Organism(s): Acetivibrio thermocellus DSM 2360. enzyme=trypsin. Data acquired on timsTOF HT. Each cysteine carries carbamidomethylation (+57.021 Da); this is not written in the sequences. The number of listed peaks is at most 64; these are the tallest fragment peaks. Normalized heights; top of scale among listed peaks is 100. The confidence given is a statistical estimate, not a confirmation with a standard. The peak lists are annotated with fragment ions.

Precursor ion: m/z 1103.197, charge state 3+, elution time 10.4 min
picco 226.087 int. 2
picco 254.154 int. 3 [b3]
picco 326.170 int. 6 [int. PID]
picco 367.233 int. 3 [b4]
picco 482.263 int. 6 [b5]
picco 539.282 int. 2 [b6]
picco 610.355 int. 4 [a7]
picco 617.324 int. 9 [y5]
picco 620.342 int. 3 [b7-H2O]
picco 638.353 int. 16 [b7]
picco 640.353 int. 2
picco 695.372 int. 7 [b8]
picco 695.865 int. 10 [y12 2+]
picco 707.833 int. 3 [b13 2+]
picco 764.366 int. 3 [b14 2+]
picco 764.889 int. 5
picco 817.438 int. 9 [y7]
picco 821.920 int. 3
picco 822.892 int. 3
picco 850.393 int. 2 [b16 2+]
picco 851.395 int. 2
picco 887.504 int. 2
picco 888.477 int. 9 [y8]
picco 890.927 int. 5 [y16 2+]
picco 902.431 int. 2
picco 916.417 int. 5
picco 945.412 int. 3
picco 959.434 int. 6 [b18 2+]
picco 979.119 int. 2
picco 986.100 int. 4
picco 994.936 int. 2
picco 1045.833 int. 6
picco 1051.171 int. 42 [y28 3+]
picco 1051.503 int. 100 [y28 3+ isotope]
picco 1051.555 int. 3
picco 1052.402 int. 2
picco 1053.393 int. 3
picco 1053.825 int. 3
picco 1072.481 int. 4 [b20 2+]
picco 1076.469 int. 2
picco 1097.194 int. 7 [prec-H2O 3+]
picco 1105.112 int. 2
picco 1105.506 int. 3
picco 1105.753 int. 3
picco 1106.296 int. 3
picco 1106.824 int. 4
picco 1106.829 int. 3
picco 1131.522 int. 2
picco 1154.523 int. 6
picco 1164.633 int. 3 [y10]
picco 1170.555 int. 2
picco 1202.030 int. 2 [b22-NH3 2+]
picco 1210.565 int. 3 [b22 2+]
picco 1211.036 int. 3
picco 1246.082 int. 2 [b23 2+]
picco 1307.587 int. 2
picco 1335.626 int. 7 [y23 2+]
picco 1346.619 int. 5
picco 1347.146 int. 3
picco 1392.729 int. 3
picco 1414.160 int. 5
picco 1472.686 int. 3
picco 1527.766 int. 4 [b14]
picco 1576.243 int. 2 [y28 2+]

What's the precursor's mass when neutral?
3306.569 Da, i.e. (m/z − 1.00728) × 3.

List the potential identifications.
GVPIDGVGFQCHFIN[Deamidated]GMSPEYLASIDQNIK [probable]